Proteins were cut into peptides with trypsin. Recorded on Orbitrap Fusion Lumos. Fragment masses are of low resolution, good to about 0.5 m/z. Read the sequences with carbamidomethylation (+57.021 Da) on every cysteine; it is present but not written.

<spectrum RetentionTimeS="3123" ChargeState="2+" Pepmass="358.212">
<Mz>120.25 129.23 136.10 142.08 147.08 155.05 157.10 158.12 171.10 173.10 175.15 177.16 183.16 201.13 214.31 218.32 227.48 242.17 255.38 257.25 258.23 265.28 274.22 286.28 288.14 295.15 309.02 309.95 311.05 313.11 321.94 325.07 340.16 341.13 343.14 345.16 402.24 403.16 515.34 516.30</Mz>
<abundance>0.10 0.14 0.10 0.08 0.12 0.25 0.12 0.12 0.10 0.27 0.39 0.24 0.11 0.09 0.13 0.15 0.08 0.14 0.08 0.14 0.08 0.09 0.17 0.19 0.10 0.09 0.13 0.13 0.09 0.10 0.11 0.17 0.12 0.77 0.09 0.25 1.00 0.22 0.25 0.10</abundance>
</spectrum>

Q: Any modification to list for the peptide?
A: No reportable modification.

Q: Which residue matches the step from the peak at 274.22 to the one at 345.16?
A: They sit 70.94 apart, and that matches alanine (A) (residue mass 71.04).

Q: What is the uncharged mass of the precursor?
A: Taking the proton mass 1.00728 off the m/z and then multiplying by 2 gives 714.409 Da.

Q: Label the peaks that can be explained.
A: [(175.15, "y(1) +R"), (274.22, "y(2) +V"), (345.16, "y(3) +A"), (402.24, "y(4) +G"), (515.34, "y(5) +L"), (201.13, "b(2) +EA"), (157.10, "y(1)-H2O"), (183.16, "b(2)-H2O"), (173.10, "a(2)"), (286.28, "a(3)"), (403.16, "y(4) isotope"), (516.30, "y(5) isotope")]

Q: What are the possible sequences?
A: EALGAVR, probability 0.99

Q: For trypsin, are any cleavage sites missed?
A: The peptide contains none.

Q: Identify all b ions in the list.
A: b2.

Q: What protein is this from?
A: Imidazoleglycerol-phosphate dehydratase (HIS3, P06633), residues 106 to 112.